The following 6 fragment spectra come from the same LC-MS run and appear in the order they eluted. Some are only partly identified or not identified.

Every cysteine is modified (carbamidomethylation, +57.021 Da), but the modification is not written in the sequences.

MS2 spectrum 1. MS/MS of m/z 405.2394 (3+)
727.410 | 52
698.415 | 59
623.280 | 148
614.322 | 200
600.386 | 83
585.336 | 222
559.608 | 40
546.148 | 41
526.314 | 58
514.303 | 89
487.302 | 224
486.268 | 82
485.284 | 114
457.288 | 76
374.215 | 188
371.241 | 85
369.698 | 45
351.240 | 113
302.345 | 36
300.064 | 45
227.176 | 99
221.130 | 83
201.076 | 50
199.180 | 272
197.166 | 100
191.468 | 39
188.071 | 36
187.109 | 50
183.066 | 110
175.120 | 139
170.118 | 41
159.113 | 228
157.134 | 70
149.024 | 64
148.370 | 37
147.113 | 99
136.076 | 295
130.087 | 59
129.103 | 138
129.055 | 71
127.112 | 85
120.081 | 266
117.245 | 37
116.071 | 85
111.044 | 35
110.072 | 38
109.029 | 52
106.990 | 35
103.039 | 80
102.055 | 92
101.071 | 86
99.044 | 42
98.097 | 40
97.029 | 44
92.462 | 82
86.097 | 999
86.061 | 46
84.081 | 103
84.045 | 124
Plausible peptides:
* SRGALELLQAR (confidence 75%)
* other (confidence 25%)
Fragment ions: 175.120 y1 +R; 374.215 y3 +QA; 487.302 y4 +L; 600.386 y5 +L; 485.284 b5; 614.322 b6 +E; 727.410 b7 +L; 457.288 a5; 84.045 immonium E-18; 86.097 immonium L/I; 101.071 immonium Q; 102.055 immonium E

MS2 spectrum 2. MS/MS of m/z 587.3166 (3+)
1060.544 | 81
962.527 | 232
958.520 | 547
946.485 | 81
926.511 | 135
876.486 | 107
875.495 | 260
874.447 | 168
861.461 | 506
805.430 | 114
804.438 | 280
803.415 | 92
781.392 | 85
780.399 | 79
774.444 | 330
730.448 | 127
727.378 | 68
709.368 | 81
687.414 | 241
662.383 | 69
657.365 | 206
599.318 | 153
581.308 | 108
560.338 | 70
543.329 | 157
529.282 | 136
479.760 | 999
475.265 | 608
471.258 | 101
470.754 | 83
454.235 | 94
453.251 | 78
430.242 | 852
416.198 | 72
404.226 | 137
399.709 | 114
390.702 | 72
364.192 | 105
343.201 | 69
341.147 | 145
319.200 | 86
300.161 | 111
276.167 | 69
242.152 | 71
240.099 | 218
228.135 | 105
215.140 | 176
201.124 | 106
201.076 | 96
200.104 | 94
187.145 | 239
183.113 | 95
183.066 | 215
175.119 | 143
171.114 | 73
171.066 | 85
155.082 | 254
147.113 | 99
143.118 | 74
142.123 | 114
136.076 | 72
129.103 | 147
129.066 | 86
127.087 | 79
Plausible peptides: unknown
Part of the spectrum fits: ITPGFNLPASR, 2+, precursor 586.83. Ions: 175.119 y1; 215.140 b2; 430.242 y4; 543.329 y5; 657.365 y6; 804.438 y7; 861.461 y8

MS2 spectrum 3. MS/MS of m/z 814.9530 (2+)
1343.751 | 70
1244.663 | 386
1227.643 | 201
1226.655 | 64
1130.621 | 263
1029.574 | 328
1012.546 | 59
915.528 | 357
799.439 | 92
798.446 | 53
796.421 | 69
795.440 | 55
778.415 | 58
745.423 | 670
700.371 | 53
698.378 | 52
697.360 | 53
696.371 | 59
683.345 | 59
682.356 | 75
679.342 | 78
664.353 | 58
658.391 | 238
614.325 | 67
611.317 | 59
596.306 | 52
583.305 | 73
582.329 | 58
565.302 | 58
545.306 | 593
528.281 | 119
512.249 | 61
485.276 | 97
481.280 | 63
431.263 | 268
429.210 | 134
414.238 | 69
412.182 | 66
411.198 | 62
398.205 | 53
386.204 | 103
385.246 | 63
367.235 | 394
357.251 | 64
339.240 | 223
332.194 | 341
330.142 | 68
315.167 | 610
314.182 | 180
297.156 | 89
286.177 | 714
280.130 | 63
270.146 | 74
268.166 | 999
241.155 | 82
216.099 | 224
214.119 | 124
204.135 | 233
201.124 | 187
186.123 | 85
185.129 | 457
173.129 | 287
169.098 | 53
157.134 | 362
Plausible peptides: unknown

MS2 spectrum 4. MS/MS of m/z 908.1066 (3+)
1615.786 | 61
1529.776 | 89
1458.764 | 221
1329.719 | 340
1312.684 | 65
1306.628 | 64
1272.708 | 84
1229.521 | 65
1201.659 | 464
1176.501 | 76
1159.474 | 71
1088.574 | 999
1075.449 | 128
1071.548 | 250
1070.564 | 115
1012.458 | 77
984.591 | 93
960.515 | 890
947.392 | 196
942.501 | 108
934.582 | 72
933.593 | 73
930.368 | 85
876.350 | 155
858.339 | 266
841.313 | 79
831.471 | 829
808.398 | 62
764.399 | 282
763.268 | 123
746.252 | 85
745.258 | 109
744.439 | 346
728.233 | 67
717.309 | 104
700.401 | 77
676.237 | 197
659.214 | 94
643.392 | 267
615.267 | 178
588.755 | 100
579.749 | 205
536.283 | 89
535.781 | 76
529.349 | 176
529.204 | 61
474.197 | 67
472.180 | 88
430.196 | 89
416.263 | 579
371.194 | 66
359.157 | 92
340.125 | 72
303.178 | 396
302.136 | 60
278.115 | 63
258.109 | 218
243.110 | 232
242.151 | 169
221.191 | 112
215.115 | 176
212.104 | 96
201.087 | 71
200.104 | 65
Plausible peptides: none found

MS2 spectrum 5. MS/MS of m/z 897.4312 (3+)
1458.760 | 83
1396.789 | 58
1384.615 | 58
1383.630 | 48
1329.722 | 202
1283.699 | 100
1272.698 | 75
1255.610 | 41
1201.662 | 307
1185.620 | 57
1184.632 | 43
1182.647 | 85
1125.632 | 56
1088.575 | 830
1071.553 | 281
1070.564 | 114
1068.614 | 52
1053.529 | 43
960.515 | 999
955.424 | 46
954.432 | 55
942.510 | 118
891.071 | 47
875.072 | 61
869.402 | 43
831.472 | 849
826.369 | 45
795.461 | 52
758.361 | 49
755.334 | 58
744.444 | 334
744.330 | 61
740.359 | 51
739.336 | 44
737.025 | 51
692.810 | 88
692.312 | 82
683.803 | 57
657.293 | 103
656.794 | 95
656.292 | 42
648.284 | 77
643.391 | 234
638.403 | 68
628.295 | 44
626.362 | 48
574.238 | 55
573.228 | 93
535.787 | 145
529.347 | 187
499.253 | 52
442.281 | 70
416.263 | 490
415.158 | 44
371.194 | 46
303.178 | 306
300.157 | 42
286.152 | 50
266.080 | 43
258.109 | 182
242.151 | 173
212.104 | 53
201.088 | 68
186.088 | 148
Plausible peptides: unassigned

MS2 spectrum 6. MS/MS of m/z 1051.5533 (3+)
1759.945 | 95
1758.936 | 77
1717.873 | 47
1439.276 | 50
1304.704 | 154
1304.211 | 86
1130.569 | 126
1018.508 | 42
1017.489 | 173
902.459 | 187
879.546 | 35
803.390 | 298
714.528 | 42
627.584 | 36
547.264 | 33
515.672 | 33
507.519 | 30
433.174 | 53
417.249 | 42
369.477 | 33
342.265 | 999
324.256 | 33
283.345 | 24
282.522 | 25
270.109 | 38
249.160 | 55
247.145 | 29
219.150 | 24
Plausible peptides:
* LYGPDPGALAALRGSDIELILDVPSSDLER (confidence 60%)
* other (confidence 40%)
Fragment ions: 417.249 y3 +LER; 803.390 y7; 902.459 y8 +V; 1017.489 y9 +D; 1130.569 y10 +L; 1304.211 y25(2+); 249.160 a2; 270.109 internal GPD; 433.174 internal YGPD; 1304.704 y25(2+) isotope

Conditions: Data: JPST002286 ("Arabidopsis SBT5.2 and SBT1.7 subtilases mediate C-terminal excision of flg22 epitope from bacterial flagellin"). Experimental condition: organism: Arabidopsis thaliana; strain: Columbia; material: submerged culture medium; genotype: wild type; medium: B5 liquid medium with 1% sucrose; extract: Lys-C/trypsin digest. The proteins had been digested by trypsin. Peptides were fragmented with HCD and the spectra were recorded on Q Exactive.